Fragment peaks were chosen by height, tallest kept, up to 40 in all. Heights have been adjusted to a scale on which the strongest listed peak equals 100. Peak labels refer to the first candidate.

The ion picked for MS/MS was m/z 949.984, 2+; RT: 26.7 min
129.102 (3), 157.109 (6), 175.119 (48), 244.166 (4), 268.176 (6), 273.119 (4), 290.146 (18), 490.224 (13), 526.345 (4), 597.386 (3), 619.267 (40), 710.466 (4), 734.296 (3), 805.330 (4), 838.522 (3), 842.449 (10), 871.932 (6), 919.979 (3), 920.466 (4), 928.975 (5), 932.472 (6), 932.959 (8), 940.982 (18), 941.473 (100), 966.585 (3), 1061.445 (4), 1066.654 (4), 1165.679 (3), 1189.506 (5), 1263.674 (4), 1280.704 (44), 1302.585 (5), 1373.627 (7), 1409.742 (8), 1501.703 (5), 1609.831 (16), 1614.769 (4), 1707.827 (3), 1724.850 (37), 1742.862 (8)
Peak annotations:
175.119 y1 +R
290.146 y2 +D
490.224 y4 +AE
619.267 y5 +E
734.296 y6 +D
805.330 y7 +A
1061.445 y9 +QQ
1189.506 y10 +Q
1302.585 y11 +L
1373.627 y12 +A
1614.769 y14 +IQ
1742.862 y15 +K
871.932 y15²⁺
526.345 b4
597.386 b5 +A
710.466 b6 +L
838.522 b7 +Q
966.585 b8 +Q
1165.679 b10 +QA
1280.704 b11 +D
1409.742 b12 +E
1609.831 b14 +AE
1724.850 b15 +D
157.109 y1-H2O
273.119 y2-NH3
268.176 b2-NH3
1263.674 b11-NH3
1707.827 b15-NH3
940.982 precursor-H2O²⁺
941.473 precursor-NH3²⁺
Shortlist:
1) RKIQALQQQADEAEDR (confidence 0.99)
Mods: none
Molecular formula: C77H131N27O29
Explained intensity: 89%
Source protein: Tropomyosin alpha-4 chain (TPM4, P67936)
Measured neutral mass: 1897.953 Da
Order not shown by the fragments: I3-Q4, A13-E14

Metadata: Sample source (organism): Homo sapiens. Protease used: trypsin. The experiment used HCD for fragmentation.